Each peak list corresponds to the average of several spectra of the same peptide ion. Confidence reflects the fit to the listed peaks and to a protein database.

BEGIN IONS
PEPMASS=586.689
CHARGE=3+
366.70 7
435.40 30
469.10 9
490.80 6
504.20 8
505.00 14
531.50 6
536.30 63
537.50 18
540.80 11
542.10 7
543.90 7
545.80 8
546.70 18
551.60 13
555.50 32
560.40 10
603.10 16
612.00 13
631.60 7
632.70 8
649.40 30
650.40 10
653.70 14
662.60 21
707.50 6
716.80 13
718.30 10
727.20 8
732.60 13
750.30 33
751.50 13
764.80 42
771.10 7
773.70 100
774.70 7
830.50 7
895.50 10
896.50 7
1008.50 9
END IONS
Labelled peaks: y3 +FLR (435.40); y4 +T (536.30); y5 +L (649.40); y6 +T (750.30); y12(2+) (716.80); y13(2+) +L (773.70); b8 (895.50); b9 +I (1008.50); b9(2+) (505.00); b10(2+) +T (555.50); b11(2+) +L (612.00); b12(2+) +T (662.60); b11-H2O(2+) (603.10); y5 isotope (650.40); b8 isotope (896.50)
Candidate: VLLNKPTEITLTFLR (99%)
Backbone bonds with an ion: 7 of 14

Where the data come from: The sample was obtained from Schizosaccharomyces pombe. Ions fragmented via CID. Fragments were measured at unit resolution, so match them within 0.5 m/z.